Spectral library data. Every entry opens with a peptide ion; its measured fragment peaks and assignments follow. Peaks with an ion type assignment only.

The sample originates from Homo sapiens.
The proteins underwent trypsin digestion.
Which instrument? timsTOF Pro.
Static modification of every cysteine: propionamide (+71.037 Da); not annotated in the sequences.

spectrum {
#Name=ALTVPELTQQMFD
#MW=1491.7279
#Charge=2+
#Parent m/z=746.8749
[268.166,555] (b3-H2O)
[281.112,323] (y2)
[286.178,478] (b3)
[340.188,219] (internal PEL)
[358.176,189] (internal TQQ)
[367.236,542] (b4-H2O)
[412.157,140] (y3)
[441.237,244] (internal PELT)
[489.214,190] (internal TQQM)
[540.214,151] (y4)
[569.295,405] (internal PELTQ)
[697.354,1000] (internal PELTQQ)
[706.420,120] (b7-H2O)
[769.320,172] (y6)
[807.460,170] (b8-H2O)
[825.474,130] (b8)
[953.527,208] (b9)
[1063.576,143] (b10-H2O)
[1064.562,117] (b10-NH3)
[1081.586,451] (b10)
[1091.478,191] (y9-NH3)
[1108.501,744] (y9)
[1212.639,143] (b11)
}
Confidence in the match: 0.99

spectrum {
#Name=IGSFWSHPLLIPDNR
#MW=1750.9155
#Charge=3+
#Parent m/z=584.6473
[289.163,266] (y2)
[501.243,709] (y4)
[614.329,198] (y5)
[674.360,199] (y11++)
[727.409,74] (y6)
[791.413,73] (y13++)
[810.921,73] (y14-H2O++)
[819.922,759] (y14++)
[937.547,1000] (y8)
[1138.607,63] (b10)
}
Confidence in the match: 0.99